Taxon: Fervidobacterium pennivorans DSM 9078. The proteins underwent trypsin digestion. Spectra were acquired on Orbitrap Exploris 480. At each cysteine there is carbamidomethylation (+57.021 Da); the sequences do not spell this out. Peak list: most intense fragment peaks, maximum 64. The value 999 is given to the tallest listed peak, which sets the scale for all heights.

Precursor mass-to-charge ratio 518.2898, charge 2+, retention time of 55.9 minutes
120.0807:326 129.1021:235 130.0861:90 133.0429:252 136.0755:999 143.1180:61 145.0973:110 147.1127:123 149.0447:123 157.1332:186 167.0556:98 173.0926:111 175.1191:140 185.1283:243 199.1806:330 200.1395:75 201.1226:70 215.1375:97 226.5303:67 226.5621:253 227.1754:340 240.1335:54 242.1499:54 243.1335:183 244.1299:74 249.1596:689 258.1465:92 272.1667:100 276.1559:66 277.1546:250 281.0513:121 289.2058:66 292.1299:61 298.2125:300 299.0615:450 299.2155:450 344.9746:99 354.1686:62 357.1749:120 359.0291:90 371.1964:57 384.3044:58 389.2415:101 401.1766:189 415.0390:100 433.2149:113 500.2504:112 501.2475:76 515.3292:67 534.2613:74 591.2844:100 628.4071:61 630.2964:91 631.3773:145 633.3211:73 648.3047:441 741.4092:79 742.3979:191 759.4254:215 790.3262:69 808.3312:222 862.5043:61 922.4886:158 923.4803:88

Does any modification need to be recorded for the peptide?
Modifications to report: none.

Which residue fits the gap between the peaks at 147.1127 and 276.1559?
A residue mass of 129.0426, that of glutamate (E), matches the observed gap of 129.0432.

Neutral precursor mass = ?
1034.565 Da, found by subtracting 1.00728 from the m/z and multiplying the difference by 2.

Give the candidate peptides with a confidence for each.
* LYQLELEK: 0.99

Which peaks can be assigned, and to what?
  136.0755 imm(Y)
  249.1596 a2
  277.1546 b2
  129.1021 y1-H2O
  759.4254 y6
  742.3979 y6-NH3
  922.4886 y7
  147.1127 y1
  389.2415 y3
  258.1465 y2-H2O
  130.0861 y1-NH3
  741.4092 y6-H2O
  276.1559 y2

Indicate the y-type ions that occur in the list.
y1, y2, y3, y6 and y7.

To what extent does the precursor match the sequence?
By calculation the m/z is 518.2897, which means an error of +0.2 ppm.

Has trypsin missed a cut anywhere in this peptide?
Missed cleavages: none.

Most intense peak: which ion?
m/z 136.0755 is imm(Y): the immonium ion of tyrosine.